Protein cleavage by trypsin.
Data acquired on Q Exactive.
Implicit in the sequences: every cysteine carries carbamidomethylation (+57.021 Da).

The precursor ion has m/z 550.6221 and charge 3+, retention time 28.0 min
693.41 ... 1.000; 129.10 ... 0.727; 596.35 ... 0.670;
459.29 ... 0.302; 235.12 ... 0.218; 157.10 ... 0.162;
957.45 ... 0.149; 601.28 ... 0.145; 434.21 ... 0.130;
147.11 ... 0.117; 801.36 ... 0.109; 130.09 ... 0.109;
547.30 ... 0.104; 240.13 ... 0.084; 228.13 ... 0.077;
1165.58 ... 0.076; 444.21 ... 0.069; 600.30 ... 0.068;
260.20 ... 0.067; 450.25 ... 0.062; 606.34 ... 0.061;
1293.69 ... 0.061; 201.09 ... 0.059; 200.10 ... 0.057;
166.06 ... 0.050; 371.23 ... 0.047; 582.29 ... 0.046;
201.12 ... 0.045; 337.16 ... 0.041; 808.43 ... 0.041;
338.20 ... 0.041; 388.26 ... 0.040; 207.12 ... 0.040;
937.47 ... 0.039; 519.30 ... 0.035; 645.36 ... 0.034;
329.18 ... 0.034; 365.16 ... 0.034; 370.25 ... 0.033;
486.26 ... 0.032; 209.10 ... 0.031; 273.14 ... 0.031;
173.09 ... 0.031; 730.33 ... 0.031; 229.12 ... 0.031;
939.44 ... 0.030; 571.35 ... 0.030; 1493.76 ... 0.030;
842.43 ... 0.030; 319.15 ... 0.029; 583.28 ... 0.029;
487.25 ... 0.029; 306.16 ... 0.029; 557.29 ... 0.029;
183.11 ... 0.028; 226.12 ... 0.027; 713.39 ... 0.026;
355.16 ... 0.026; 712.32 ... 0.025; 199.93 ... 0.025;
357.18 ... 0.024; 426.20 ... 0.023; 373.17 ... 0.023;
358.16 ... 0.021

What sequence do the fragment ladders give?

Taking the precursor at m/z 550.6221 with its charge of 3+, we get a neutral mass of 1648.844 Da.

The y series goes from the C-terminus, and its starting value is water plus a proton (19.018):
y1 147.11: +128.09 = K
y2 260.20: +113.09 = L/I
y3 388.26: +128.06 = Q
y4 459.29: +71.03 = A
y5 596.35: +137.06 = H
y6 693.41: +97.06 = P
y7 808.43: +115.02 = D
y8 937.47: +129.04 = E
y10 1165.58: +228.11 = a gap that may be D + L/I, or E + V, or M + P (this step gives no order)
y11 1293.69: +128.11 = K
y13 1493.76: +200.07 = a gap that may be A + E (this step gives no order)
MH+ - last y ion: 156.09 = a gap that may be R, or G + V (this step gives no order)

b ions in order from the N-terminus, measured from a proton (1.007):
b 157.10: +156.09 = a gap that may be R, or G + V (this step gives no order)
b 228.13: +71.03 = A
b 357.18: +129.05 = E
b 600.30: +243.12 = a gap that may be D + K, or G + W, or R + S (this step gives no order)
b 713.39: +113.09 = L/I
b 842.43: +129.04 = E
b 957.45: +115.02 = D

Between the cleavages of b 600.30 and y 1165.58, by the precursor mass: 115.02 = D

That gives [156.09]AEKDLEDPHAQLK; these steps do not settle the rest. Mass does not tell L from I, so L stands for either.

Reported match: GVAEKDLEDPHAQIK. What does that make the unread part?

156.09 Da is GV, whose residues add up to 156.090.
The whole peptide comes to 1648.842 Da, against 1648.844 measured.

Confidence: 99%
Annotated peaks:
| m/z | ion |
|---|---|
| 147.11 | y1 |
| 260.20 | y2 |
| 388.26 | y3 |
| 459.29 | y4 |
| 596.35 | y5 |
| 693.41 | y6 |
| 808.43 | y7 |
| 937.47 | y8 |
| 1165.58 | y10 |
| 1293.69 | y11 |
| 1493.76 | y13 |
| 157.10 | b2 |
| 228.13 | b3 |
| 357.18 | b4 |
| 600.30 | b6 |
| 713.39 | b7 |
| 842.43 | b8 |
| 957.45 | b9 |
| 130.09 | y1-NH3 |
| 370.25 | y3-H2O |
| 371.23 | y3-NH3 |
| 582.29 | b6-H2O |
| 583.28 | b6-NH3 |
| 939.44 | b9-H2O |
| 129.10 | a2 |
| 329.18 | a4 |
| 173.09 | internal-AE-CO |
| 200.10 | internal-AQ |
| 201.09 | internal-AE |
| 201.12 | internal-DL-CO |
| 207.12 | internal-PH-CO |
| 209.10 | internal-HA |
| 229.12 | internal-DL |
| 235.12 | internal-PH |
| 306.16 | internal-PHA |
| 337.16 | internal-HAQ |
| 355.16 | internal-EKD-H2O |
| 358.16 | internal-DLE |
| 373.17 | internal-EKD |
| 434.21 | internal-PHAQ |
| 444.21 | internal-AEKD |
| 450.25 | internal-HAQI |
| 486.26 | internal-EKDL |
| 547.30 | internal-PHAQI |